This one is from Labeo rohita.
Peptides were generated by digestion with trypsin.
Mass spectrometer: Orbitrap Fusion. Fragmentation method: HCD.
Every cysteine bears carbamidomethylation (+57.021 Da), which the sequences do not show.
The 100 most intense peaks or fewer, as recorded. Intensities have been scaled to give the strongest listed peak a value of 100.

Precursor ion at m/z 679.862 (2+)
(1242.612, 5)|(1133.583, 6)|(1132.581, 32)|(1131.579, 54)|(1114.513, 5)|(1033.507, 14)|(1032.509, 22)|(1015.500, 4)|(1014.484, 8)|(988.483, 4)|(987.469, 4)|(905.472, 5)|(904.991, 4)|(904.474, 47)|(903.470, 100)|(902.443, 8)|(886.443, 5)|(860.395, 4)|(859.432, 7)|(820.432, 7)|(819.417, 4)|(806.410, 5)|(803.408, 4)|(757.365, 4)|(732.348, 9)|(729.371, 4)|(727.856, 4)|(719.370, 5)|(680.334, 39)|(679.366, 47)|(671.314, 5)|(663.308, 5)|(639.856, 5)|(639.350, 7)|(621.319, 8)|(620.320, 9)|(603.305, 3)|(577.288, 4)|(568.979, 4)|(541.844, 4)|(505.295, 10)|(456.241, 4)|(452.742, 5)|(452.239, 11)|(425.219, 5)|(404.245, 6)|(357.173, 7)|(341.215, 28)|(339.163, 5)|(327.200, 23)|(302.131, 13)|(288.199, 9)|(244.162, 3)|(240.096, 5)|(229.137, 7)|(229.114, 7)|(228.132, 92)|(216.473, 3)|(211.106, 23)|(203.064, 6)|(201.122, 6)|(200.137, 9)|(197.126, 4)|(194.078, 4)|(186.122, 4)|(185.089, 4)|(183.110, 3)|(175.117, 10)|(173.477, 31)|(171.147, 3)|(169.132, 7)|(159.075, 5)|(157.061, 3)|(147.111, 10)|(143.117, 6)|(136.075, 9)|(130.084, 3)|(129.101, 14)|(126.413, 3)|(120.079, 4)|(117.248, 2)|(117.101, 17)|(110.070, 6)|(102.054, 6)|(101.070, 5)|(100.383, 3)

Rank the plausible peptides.
VQVEPSVDTSGIK
Posterior probability: 0.99

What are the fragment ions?
Q immonium 101.070; E immonium 102.054; y1-18 129.101; y1-17 130.084; y1 147.111; int. PS 185.089; a2 200.137; int. VE-28 201.122; b2-17 211.106; b2 228.132; int. VE 229.114; b2 13C 229.137; int. SVD 302.131; b3 327.200; int. QVE-18 339.163; int. QVE 357.173; y4 404.245; y9^2+ 452.239; y9^2+ 13C 452.742; b4 456.241; y5 505.295; y6 620.320; y9-17 886.443; y9 903.470; y9 13C 904.474; y9 13C2 905.472; y10 1032.509; y10 13C 1033.507; y11 1131.579; y11 13C 1132.581; y11 13C2 1133.583; y12-17 1242.612

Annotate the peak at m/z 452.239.
At m/z 452.239: y9^2+, corresponding to the last 9 residues (PSVDTSGIK), charge 2+.

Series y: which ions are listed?
y1, y4, y5, y6, y9, y10 and y11.

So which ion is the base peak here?
It is y9 at m/z 903.470: the last 9 residues (PSVDTSGIK), charge 1+.

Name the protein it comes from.
Filamin-C (H4Q32_018069, A0ABQ8LBE8), residues 1268 to 1280 (shared; other genes: 1).